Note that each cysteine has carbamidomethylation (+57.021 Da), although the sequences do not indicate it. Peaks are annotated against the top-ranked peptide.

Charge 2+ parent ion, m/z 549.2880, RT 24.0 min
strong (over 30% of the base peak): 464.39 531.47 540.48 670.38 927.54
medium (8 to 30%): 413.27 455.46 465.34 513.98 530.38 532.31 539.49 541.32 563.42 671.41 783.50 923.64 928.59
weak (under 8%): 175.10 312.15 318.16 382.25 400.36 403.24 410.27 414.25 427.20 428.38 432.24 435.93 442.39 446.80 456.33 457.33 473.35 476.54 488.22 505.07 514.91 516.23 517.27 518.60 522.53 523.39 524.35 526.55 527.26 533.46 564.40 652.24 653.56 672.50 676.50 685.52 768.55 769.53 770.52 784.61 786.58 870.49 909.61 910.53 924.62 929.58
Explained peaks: 464.39 (y8++), 540.48 (prec-H2O++), 927.54 (y8), 670.38 (y5), 541.32 (y4), 513.98 (y9++), 783.50 (y6), 928.59 (y8 isotope), 923.64 (b9), 671.41 (y5 isotope), 413.27 (y3), 455.46 (y8-H2O++), 784.61 (y6 isotope), 870.49 (y7), 312.15 (y2), 410.27 (b5-H2O), 523.39 (y4-H2O), 428.38 (b5), 924.62 (b9 isotope), 786.58 (b8), 414.25 (y3 isotope), 175.10 (y1), 910.53 (y8-NH3), 685.52 (b7)
Ranked matches: {"AVGSLEQTHR": 0.99}
PTMs: none | Chemical formula: C45H76N16O16 | Calculated mass: 1096.5625 Da | Bond coverage: 9 of 9 | Protein match: Large ribosomal subunit protein uL29 (rpmC, A0AAE2JTR1) | Neutral mass: 1096.561 Da | Termini: one end was not made by the enzyme | Order not shown by the fragments: none

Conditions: The study covers Mycoplasmoides genitalium G37 and Mycoplasma mycoides subsp. capri str. GM12. The sample: strain: JCVI-Syn3A; material: membrane-enriched cell fraction; genotype: synthetic minimal genome; medium: SP4 medium with 3 mg/mL maltose; time: stationary phase; extract: trypsin/Lys-C digest, C18 cleanup. Proteins were subjected to digestion with trypsin. The data come from LTQ Orbitrap Velos Pro. Fragment tolerance: 0.5 m/z.